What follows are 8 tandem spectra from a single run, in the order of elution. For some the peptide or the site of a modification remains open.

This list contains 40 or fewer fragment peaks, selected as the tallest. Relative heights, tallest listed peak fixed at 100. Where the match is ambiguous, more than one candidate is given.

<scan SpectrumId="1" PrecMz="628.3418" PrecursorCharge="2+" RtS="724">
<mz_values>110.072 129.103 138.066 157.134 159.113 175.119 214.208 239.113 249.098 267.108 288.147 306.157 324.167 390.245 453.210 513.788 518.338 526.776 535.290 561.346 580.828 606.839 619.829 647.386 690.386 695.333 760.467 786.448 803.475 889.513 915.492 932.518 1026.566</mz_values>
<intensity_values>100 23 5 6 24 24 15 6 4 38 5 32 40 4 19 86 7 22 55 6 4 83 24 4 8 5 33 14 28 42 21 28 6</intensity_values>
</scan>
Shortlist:
1. SVHELEK[Carbamyl]SKR | more likely than not
2. SVHELEKSK[Carbamyl]R | less likely
The fragments leave the site open.
Assignments for the leading candidate:
110.072: immonium H
159.113: a(2)
175.119: y(1)
239.113: int. HE-CO
249.098: int. HE-H2O
267.108: int. HE
306.157: b(3)-H2O
324.167: b(3)
390.245: y(3)
453.210: b(4)
526.776: y(8)-NH3++
535.290: y(8)++
561.346: y(4)
619.829: precursor-NH3++
690.386: y(5)
695.333: b(6)
786.448: y(6)-NH3
803.475: y(6)
915.492: y(7)-NH3
932.518: y(7)

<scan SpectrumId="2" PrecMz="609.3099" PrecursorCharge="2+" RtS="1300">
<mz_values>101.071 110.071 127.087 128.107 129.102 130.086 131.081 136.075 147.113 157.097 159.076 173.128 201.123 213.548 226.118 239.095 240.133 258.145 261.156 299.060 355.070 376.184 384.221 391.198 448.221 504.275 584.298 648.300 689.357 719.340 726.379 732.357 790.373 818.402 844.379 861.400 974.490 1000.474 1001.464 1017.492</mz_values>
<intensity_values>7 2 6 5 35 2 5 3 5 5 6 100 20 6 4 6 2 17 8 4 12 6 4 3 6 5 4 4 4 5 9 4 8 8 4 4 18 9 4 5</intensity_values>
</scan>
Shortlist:
1. TVGVENAK[Carbamyl]DNK | less likely
Assignments:
129.102: y(1)-H2O
130.086: y(1)-NH3
147.113: y(1)
157.097: int. VG
173.128: a(2)
201.123: b(2)
240.133: b(3)-H2O
258.145: b(3)
261.156: y(2)
376.184: y(3)
732.357: y(6)
844.379: y(7)-NH3
861.400: y(7)
1000.474: y(9)-NH3
1017.492: y(9)

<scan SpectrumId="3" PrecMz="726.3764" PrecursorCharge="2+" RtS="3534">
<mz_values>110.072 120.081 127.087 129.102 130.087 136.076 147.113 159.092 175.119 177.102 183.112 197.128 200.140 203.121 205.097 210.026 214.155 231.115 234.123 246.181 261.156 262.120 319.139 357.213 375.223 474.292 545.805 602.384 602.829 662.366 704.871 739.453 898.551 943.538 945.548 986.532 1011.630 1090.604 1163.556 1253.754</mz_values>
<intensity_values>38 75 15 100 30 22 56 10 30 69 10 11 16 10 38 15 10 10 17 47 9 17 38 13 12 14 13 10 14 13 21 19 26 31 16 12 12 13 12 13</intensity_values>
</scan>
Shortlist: none found

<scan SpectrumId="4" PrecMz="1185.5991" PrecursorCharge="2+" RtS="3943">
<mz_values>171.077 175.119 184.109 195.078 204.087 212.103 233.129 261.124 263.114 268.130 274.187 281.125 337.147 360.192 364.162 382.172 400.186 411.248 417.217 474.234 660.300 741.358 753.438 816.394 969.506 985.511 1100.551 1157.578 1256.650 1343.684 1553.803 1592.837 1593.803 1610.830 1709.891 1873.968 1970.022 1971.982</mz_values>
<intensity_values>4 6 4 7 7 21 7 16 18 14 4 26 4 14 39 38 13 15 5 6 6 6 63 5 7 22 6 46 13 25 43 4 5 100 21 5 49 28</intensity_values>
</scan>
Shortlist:
1. NPSTPYVGPISVGMTDGATIHVR isolated at M+1 | almost certain
Elemental formula: C103H165N29O33S
Assignments:
175.119: y(1)
184.109: a(2)
195.078: b(2)-NH3
212.103: b(2)
233.129: int. PY-CO
261.124: int. PY
274.187: y(2)
281.125: b(3)-H2O
360.192: int. PYV
382.172: b(4)-H2O
400.186: b(4)
411.248: y(3)
417.217: int. PYVG
660.300: b(6)
741.358: b(7)-H2O
753.438: y(7)
816.394: b(8)
969.506: y(9)
985.511: y(19)++
1100.551: y(10)
1157.578: y(11)
1256.650: y(12)
1343.684: y(13)
1553.803: y(15)
1592.837: y(16)-H2O
1593.803: y(16)-NH3
1610.830: y(16)
1709.891: y(17)
1970.022: y(19)

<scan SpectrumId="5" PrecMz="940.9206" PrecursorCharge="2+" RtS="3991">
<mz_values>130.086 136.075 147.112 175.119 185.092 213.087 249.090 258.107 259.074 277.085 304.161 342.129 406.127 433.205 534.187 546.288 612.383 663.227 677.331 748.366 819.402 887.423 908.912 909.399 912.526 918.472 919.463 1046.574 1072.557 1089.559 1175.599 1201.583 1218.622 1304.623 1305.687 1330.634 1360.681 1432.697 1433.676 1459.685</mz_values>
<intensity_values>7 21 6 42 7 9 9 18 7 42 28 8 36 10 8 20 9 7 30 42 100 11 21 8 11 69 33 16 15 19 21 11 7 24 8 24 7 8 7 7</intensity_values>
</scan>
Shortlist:
1. M[Oxidation]EEQEEK[Carbamyl]VAAMLEER | highly likely
Elemental formula: C75H125N21O31S2
Precursor mass error: -1.3 ppm
Assignments:
175.119: y(1)
213.087: b(2)-CH4SO
249.090: a(2)
258.107: int. EQ
259.074: b(2)-H2O
277.085: b(2)
304.161: y(2)
342.129: b(3)-CH4SO
406.127: b(3)
433.205: y(3)
534.187: b(4)
546.288: y(4)
663.227: b(5)
677.331: y(5)
748.366: y(6)
819.402: y(7)
918.472: y(8)
1201.583: y(10)-NH3
1218.622: y(10)
1330.634: y(11)-NH3

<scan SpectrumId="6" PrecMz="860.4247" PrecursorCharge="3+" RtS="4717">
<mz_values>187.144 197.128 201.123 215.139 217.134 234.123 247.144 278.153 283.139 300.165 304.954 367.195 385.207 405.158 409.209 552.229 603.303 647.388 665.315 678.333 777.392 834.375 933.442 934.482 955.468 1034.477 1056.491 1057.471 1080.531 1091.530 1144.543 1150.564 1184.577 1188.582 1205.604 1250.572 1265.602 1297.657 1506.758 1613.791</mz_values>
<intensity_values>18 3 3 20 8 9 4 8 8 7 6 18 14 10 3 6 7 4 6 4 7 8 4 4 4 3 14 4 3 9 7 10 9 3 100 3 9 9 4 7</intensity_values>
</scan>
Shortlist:
1. YKGAIDC[Carbamidomethyl]TMQILKNEGFMSLMK isolated at M+1 | about even
2. YKGAIDC[Carbamidomethyl]TMQ[Deamidated]ILKNEGFMSLMK | less likely
A deamidated peptide is hard to tell from a heavier isotope of the unmodified one.
Assignments for the leading candidate:
278.153: y(2)
1056.491: y(9)
1184.577: y(10)
1297.657: y(11)

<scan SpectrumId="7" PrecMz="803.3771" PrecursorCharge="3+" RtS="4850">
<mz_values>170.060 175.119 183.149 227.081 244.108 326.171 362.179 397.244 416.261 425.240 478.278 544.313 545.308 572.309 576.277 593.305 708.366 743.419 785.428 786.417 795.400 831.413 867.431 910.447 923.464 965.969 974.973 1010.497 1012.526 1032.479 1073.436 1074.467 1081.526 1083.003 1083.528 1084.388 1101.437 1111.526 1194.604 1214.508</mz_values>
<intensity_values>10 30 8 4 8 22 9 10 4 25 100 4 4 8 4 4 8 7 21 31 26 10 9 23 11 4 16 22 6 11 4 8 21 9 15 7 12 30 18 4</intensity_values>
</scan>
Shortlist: no reliable match

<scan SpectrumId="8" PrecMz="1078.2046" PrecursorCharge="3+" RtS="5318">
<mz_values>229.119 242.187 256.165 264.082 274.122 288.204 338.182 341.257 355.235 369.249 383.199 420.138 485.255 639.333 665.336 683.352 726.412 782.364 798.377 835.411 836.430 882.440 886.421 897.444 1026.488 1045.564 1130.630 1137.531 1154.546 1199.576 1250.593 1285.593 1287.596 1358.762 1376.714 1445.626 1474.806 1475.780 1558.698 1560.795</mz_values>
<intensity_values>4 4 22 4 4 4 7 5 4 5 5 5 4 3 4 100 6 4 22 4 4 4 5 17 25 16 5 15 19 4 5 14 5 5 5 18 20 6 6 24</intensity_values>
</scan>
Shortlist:
1. LAAIVEELKYLDSDIIC[Carbamidomethyl]MQEVDPTFYR isolated at M+1 | almost certain
Elemental formula: C145H227N33O46S2
Assignments:
229.119: int. VE
242.187: int. LK
256.165: b(3)
274.122: int. IC[Carbamidomethyl]
338.182: y(2)
341.257: a(4)
355.235: int. AAIV
369.249: b(4)
420.138: int. C[Carbamidomethyl]MQ
485.255: y(3)
665.336: y(5)-H2O
683.352: y(5)
726.412: b(7)
798.377: y(6)
897.444: y(7)
1026.488: y(8)
1130.630: b(10)
1137.531: y(9)-NH3
1154.546: y(9)
1285.593: y(10)
1358.762: b(12)
1445.626: y(11)
1558.698: y(12)
1560.795: b(14)

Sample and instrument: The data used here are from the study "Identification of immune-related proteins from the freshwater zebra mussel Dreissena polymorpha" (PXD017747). Species of origin: Dreissena polymorpha. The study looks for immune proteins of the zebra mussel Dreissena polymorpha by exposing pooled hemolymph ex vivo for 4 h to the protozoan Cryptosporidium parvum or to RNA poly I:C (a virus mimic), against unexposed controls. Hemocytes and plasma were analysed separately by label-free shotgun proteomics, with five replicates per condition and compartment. The digestion used trypsin. Data acquired on Q Exactive HF.